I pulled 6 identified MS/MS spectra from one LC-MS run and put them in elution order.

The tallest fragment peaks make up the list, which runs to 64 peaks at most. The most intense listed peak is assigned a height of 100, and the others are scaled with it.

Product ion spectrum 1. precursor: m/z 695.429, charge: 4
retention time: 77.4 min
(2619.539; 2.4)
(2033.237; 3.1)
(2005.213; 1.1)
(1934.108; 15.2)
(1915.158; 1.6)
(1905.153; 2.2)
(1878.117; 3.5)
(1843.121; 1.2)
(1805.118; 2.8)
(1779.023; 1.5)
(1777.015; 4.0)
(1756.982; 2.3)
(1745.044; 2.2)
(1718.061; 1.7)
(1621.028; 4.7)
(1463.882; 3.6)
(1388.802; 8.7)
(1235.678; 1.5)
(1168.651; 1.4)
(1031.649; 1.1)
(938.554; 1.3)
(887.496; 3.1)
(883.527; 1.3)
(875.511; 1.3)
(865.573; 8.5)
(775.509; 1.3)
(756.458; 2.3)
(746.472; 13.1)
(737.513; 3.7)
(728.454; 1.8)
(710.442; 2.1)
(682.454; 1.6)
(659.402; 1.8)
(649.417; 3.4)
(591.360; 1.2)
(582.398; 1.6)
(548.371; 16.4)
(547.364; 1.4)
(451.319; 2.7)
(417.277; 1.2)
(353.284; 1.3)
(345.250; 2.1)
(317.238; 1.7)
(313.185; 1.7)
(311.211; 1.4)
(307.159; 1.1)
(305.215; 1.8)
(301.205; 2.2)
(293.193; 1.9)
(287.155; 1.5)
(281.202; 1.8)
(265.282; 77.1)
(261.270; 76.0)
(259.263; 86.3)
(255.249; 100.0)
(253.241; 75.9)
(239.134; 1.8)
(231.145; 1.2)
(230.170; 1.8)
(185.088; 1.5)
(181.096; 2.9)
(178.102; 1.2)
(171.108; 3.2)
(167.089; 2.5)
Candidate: (+304.21)-K(+304.21)QPPK(+304.21)EPSEVPTPK(+304.21)
Match confidence: strong, 90%
Calculated monoisotopic mass: 2777.6797 Da | Matched intensity: 11% | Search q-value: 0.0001 | Species: Cricetulus griseus | Neutral mass: 2777.687 Da | Order not shown by the fragments: P3-E6, E9-V10
Peak labels:
y1: 451.32
y2: 548.37
y3: 649.42
y4: 746.47
b1: 737.51
b2: 865.57
b6: 1621.03
b7: 1718.06
b8: 1805.12
b10: 2033.24
y4-H2O: 728.45
a10: 2005.21
tag ion: 305.22

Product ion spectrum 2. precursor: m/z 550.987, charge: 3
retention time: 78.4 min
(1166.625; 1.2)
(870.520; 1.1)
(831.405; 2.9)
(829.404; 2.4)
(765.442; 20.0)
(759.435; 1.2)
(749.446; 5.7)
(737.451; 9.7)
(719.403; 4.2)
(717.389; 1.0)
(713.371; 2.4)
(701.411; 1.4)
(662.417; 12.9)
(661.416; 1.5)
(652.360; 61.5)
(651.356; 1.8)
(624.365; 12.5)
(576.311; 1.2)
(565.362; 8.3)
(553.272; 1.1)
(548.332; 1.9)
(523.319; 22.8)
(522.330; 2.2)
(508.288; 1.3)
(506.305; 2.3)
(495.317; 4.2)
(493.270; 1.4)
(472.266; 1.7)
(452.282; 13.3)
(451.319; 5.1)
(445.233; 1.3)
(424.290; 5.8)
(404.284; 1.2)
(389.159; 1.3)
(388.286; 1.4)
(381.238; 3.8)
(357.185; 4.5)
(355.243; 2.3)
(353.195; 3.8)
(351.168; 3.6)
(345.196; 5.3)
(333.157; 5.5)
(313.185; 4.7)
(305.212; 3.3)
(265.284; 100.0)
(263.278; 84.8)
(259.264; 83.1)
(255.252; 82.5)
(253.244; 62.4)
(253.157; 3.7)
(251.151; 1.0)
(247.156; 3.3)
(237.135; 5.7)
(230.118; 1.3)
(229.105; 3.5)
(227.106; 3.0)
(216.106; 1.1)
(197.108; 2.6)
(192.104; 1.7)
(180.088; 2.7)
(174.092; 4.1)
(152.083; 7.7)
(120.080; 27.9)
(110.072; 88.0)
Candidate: (+304.21)-FAELHSPNK(+304.21)
Match confidence: very strong, 99%
Calculated monoisotopic mass: 1649.9386 Da | Matched intensity: 36% | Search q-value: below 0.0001 | Species: Cricetulus griseus | Neutral mass: 1649.939 Da | Order not shown by the fragments: none
Peak labels:
y1: 451.32
y2: 565.36
y3: 662.42
y4: 749.45
b1: 452.28
b2: 523.32
b3: 652.36
b4: 765.44
y2-NH3: 548.33
a1: 424.29
a3: 624.37
a4: 737.45
imm(H): 110.07
imm(F): 120.08
tag ion: 305.21

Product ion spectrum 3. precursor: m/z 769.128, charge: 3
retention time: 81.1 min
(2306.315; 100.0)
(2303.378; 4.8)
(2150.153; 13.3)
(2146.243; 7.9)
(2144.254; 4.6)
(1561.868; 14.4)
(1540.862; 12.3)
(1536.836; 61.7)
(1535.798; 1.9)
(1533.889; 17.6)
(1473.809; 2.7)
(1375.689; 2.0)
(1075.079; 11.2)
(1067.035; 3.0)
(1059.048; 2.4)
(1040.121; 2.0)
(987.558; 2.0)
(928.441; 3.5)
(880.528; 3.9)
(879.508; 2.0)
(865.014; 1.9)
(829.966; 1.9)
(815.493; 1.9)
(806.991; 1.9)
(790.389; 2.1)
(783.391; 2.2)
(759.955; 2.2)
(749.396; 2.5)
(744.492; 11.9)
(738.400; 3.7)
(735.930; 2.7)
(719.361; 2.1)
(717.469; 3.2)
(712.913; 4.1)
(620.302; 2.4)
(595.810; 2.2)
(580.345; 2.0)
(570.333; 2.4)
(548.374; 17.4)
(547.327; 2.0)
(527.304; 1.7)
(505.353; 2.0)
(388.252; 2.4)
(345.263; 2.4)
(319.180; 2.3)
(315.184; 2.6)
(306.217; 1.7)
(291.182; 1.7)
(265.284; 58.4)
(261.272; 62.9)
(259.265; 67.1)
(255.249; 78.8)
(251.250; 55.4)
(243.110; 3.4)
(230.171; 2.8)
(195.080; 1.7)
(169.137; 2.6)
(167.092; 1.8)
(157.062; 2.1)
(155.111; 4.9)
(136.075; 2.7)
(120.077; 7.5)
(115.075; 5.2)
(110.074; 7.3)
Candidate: (+304.21)-K(+304.21)ISSDLDGHPVPK(+304.21)
Match confidence: strong, 90%
Calculated monoisotopic mass: 2304.3623 Da | Matched intensity: 11% | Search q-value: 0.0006 | Species: Cricetulus griseus | Neutral mass: 2304.362 Da | Order not shown by the fragments: K1-L6, D7-G8, P12-K13
Peak labels:
y2: 548.37
y4: 744.49
y7(2+): 527.30
b8(2+): 712.91
b9: 1561.87
b10(2+): 829.97
b11(2+): 879.51
a9: 1533.89
imm(H): 110.07

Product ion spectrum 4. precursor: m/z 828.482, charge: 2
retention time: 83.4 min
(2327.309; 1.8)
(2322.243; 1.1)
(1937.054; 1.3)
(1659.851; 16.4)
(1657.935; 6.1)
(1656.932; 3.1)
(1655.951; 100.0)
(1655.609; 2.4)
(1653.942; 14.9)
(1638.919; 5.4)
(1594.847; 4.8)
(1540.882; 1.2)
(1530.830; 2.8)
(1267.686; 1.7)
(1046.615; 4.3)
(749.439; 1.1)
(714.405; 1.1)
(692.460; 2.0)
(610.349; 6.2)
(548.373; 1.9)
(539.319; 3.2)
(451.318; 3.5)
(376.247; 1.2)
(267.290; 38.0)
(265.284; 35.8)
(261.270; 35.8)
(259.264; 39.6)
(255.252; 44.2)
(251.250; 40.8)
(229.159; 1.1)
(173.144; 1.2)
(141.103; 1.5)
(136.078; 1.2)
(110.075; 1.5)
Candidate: (+304.21)-AYAPEQLQK(+304.21)
Match confidence: strong, 90%
Calculated monoisotopic mass: 1654.9540 Da | Matched intensity: 28% | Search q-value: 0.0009 | Neutral mass: 1654.949 Da | Order not shown by the fragments: P4-Q6, L7-Q8
Peak labels:
y1: 451.32
y3: 692.46
y6: 1046.62
b1: 376.25
b2: 539.32
b3: 610.35
parent: 1655.95
imm(Y): 136.08

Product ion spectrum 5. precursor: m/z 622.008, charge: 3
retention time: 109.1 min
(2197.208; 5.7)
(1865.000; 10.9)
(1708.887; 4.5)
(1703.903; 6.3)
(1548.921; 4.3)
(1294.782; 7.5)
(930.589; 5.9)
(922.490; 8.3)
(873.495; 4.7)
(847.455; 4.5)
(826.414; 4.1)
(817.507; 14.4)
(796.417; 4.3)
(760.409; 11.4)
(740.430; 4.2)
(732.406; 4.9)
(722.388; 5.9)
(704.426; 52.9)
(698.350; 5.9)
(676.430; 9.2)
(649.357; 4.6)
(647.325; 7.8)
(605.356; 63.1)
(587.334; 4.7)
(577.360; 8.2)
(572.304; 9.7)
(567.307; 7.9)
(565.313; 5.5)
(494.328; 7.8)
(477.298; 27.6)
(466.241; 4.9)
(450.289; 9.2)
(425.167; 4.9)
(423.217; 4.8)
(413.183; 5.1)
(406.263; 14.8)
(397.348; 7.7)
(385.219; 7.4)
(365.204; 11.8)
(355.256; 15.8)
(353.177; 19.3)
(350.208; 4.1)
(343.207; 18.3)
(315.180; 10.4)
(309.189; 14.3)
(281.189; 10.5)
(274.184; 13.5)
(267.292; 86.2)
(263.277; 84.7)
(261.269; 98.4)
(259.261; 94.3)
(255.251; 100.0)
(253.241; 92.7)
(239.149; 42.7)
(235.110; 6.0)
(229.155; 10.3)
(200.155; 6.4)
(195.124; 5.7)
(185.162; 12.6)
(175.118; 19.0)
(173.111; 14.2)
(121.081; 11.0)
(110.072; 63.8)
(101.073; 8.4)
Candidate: (+304.21)-FDMQVTVPRPDVR
Match confidence: strong, 90%
Calculated monoisotopic mass: 1862.9997 Da | Matched intensity: 5% | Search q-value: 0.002 | Neutral mass: 1863.002 Da | Order not shown by the fragments: F1-D2, V5-D11
Peak labels:
y1: 175.12
y2: 274.18
y11(2+): 649.36
b2: 567.31
b3: 698.35
b4: 826.41
y6-NH3: 722.39

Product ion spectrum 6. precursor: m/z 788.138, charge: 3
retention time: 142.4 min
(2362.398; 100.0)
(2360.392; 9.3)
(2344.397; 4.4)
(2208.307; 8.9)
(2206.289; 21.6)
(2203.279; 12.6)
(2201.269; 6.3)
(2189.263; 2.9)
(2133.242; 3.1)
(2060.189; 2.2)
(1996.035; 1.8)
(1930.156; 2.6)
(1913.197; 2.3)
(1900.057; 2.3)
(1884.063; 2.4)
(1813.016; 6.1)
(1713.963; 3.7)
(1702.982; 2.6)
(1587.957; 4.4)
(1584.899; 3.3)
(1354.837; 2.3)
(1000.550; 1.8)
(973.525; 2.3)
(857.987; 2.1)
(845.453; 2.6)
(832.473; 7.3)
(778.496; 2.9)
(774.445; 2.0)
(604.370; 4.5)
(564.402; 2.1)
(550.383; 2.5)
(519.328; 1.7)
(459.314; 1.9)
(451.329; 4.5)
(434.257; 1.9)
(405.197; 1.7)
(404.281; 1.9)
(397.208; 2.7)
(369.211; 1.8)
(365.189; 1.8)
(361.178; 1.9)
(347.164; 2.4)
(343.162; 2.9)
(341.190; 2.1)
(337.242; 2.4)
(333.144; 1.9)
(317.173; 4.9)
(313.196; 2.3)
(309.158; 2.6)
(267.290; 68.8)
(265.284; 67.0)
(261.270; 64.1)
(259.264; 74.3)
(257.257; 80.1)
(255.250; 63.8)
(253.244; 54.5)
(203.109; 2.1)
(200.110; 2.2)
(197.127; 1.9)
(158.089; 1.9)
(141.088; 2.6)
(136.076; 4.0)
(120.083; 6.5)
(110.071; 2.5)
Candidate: (+304.21)-EIIDK(+304.21)FTEEVVK(+304.21)
Match confidence: strong, 90%
Calculated monoisotopic mass: 2361.3977 Da | Matched intensity: 18% | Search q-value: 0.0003 | Neutral mass: 2361.392 Da | Order not shown by the fragments: T7-E8, V11-K12
Peak labels:
y2: 550.38
y4: 778.50
y8: 1587.96
y9: 1702.98
b1: 434.26
b5(2+): 604.37
b6: 1354.84
b8: 1584.90
b9: 1713.96
b10: 1813.02
parent: 2362.40
imm(F): 120.08

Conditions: The specimen is from Cricetulus griseus. Conditions of this sample: run type: fraction series; strain: CHO-K1 GS; material: cells; extract: tryptic peptides, high pH reversed-phase fraction; fraction: fraction 3. Digested with trypsin. The instrument was timsTOF Pro.